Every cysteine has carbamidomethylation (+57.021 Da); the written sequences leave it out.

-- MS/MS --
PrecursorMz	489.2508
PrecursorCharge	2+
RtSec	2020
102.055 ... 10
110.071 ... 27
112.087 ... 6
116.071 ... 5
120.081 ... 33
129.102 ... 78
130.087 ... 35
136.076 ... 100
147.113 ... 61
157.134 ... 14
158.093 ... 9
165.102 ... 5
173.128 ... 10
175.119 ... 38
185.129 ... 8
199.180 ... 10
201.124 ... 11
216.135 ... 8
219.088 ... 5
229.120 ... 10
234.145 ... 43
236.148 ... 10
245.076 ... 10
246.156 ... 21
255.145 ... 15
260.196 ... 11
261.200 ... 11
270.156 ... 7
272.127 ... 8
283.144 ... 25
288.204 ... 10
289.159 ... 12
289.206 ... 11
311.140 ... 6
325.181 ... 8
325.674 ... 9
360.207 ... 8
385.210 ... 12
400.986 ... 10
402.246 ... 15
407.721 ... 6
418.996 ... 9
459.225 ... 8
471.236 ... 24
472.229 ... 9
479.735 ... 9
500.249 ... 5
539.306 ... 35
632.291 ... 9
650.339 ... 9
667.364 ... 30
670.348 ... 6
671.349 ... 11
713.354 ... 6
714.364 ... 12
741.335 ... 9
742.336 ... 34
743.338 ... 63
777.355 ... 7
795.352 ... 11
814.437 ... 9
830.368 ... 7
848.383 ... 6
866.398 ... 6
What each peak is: 110.071: imm(H); 112.087: imm(R-NH3); 120.081: imm(F); 136.076: imm(Y); 158.093: y1-NH3+; 175.119: y1+; 270.156: y4++; 283.144: a2+; 289.159: y2+; 311.140: b2+; 325.674: y5-NH3++; 402.246: y3+; 407.721: y6++; 539.306: y4+; 650.339: y5-NH3+; 667.364: y5+; 814.437: y6+
Top candidate: YFQHLNR
Posterior probability: 0.99
Modifications: none; Chemical formula: C45H64N14O11; Precursor error: -0.9 ppm; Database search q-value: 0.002; Observed mass: 976.487 Da; Order taken from the database: none

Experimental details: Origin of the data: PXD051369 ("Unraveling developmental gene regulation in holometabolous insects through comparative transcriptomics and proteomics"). In terms of species, the sample is from Bombyx mori. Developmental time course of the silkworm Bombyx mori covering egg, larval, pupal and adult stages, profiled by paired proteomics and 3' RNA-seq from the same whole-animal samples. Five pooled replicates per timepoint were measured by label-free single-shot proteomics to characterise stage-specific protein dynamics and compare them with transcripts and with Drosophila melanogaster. Sample conditions: material: whole animal; time: egg, freshly laid (white); stage: egg. Peptides were generated by digestion with trypsin. Instrument: Orbitrap Exploris 480, HCD.